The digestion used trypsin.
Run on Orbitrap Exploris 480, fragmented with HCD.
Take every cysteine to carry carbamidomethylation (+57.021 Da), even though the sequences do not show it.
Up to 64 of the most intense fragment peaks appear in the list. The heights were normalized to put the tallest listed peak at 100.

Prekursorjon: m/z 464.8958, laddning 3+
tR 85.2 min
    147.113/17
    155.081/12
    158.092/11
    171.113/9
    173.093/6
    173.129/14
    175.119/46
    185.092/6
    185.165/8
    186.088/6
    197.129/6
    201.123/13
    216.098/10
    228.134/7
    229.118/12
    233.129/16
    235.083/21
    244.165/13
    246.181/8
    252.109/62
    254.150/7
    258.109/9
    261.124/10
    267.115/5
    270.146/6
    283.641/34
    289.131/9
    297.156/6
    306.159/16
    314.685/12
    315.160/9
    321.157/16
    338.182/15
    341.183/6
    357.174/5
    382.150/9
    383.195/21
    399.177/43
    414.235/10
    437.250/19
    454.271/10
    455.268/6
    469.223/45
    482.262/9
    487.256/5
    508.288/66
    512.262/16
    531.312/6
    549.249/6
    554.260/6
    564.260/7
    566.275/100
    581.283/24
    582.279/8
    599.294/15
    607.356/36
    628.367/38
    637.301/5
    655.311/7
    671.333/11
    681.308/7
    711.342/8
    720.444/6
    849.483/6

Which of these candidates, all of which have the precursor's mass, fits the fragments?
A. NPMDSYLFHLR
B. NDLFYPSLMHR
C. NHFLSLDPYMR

Answer: C
Tally of matched b and y ions: 1 for A, 1 for B and 10 for C.

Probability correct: 99%
Assignments: 566.28 [y4], 252.11 [b2], 175.12 [y1], 469.22 [y3], 399.18 [b3], 283.64 [y4 2+], 581.28 [b5-H2O], 235.08 [b2-NH3], 512.26 [b4], 306.16 [y2], 233.13 [int. PY-CO], 599.29 [b5], 173.13 [int. LS-CO], 201.12 [int. LS], 229.12 [int. LD], 158.09 [y1-NH3], 261.12 [int. PY], 289.13 [y2-NH3], 382.15 [b3-NH3], 681.31 [y5], 549.25 [y4-NH3]